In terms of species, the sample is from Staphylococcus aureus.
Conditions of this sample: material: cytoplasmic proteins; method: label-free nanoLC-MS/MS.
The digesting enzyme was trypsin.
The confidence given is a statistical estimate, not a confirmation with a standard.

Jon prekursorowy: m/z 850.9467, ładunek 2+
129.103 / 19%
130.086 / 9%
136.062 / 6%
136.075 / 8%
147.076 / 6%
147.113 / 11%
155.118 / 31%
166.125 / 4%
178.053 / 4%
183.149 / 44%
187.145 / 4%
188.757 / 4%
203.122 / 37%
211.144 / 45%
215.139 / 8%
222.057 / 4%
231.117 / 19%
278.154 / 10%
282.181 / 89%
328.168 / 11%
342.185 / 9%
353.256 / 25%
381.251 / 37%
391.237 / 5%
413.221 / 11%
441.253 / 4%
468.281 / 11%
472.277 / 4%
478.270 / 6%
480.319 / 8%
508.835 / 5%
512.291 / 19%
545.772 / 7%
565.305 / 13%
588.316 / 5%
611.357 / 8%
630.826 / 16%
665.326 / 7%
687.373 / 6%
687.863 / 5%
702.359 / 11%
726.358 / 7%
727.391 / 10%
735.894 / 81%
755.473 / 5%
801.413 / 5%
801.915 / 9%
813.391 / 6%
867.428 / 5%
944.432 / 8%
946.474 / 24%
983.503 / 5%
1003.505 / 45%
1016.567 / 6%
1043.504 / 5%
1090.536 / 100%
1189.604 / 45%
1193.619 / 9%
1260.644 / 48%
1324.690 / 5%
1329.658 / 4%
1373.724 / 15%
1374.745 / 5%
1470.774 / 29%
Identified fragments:
ion	m/z
y10	1090.54
int. PLA	282.18
y14++	735.89
y12	1260.64
y11	1189.60
y9	1003.51
int. PL	211.14
int. PL-CO	183.15
int. PLAV	381.25
a2	203.12
y14	1470.77
y8	946.47
b5	512.29
y1-H2O	129.10
b2	231.12
y12++	630.83
y13	1373.72
y5	565.31
int. PLAVS	468.28
y1	147.11
y6	702.36
int. MPLA	413.22
b3	328.17
y2	278.15
y1-NH3	130.09
int. MPL	342.19
y15++ iso1	801.92
b6	611.36
y10++	545.77
y13++	687.37
y4	478.27
y15++	801.41
y3	391.24
b4	441.25
Match: VMPLAVSGPFHSSLMK
Probability: 0.99
PTMs: none
Elemental formula: C77H125N19O20S2
Calculated monoisotopic mass: 1699.8790 Da
Explained intensity: 80%
Backbone bonds with an ion: 14 of 15
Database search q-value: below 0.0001
Measured neutral mass: 1699.879 Da